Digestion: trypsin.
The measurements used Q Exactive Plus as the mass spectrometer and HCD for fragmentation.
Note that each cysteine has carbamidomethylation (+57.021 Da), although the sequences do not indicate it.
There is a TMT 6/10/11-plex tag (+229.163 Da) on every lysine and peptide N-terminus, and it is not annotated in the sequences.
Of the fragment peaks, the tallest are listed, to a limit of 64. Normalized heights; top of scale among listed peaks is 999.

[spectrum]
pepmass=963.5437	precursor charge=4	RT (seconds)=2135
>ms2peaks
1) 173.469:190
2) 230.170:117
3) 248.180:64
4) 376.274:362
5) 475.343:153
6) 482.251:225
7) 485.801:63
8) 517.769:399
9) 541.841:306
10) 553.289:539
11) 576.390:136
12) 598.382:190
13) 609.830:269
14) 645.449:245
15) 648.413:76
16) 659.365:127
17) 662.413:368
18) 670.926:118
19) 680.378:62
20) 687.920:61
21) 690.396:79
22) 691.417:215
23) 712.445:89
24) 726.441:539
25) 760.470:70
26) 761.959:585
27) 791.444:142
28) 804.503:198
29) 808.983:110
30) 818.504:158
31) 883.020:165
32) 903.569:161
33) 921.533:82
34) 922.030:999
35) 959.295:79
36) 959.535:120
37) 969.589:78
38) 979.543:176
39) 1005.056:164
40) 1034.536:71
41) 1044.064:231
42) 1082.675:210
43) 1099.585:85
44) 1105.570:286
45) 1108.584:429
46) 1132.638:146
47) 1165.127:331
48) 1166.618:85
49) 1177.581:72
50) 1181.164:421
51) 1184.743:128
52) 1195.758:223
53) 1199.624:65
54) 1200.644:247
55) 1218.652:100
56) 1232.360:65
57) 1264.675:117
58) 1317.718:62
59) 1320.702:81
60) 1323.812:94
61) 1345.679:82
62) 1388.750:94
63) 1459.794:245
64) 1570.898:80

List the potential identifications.
- LRDIELLIQQAIEEDPELEKQEDGLVK: 0.99

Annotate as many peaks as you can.
230.17 is tag ion; 376.27 is y(1); 475.34 is y(2); 541.84 is b(7)^2; 598.38 is b(8)^2; 645.45 is y(4); 662.41 is b(9)^2; 687.92 is y(8)^2; 726.44 is b(10)^2; 760.47 is y(5); 761.96 is b(11)^2; 808.98 is y(10)^2; 818.50 is b(12)^2; 883.02 is b(13)^2; 922.03 is y(12)^2; 959.30 is p-NH3^4; 969.59 is b(6); 979.54 is y(13)^2; 1005.06 is b(15)^2; 1044.06 is y(14)^2; 1082.68 is b(7); 1099.59 is y(15)-H2O^2; 1108.58 is y(15)^2; 1165.13 is y(16)^2; 1195.76 is b(8); 1200.64 is y(17)^2; 1264.68 is y(18)^2; 1323.81 is b(9)

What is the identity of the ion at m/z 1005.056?
Ion: b(15)^2. m/z: 1005.056. Corresponds to the first 15 residues (LRDIELLIQQAIEED), charge 2+.